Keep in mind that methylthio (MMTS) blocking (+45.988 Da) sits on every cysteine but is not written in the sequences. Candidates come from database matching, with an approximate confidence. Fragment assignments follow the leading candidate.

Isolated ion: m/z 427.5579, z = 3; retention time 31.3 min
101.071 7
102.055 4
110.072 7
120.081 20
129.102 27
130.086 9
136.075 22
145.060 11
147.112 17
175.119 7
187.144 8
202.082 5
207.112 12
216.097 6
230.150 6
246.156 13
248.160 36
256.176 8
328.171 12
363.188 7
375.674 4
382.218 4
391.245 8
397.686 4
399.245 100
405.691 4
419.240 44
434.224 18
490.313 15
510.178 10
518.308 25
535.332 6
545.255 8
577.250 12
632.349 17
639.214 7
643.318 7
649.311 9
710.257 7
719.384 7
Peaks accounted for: y1 147.112, y2 248.160, y3 363.188, y4 434.224, y6 649.311, b2 256.176, b3 419.240, b4 518.308, b5 632.349, b6 719.384, y1-18 129.102, y1-17 130.086, y2-18 230.150, y5-17 545.255, b2-17^2 120.081, a3 391.245, a4 490.313, NS internal 202.082, SQ internal 216.097, immonium Q 101.071, immonium Y 136.075
Sequence: RVYVNSQADTK, probability 99%
Monoisotopic mass: 1279.6521 Da
Precursor mass error: -0.2 ppm
Explained intensity: 57%
Cleavages seen: 9 of 10
Protein's organism: Saccharomyces cerevisiae
Neutral mass: 1279.652 Da

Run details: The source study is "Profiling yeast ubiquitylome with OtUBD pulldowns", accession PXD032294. The material is from Saccharomyces cerevisiae. Conditions of this sample: material: whole cell lysate, affinity pulldown eluate; medium: YPD; time: mid-exponential phase. The proteins had been digested by trypsin. What were the spectra measured on? Q Exactive.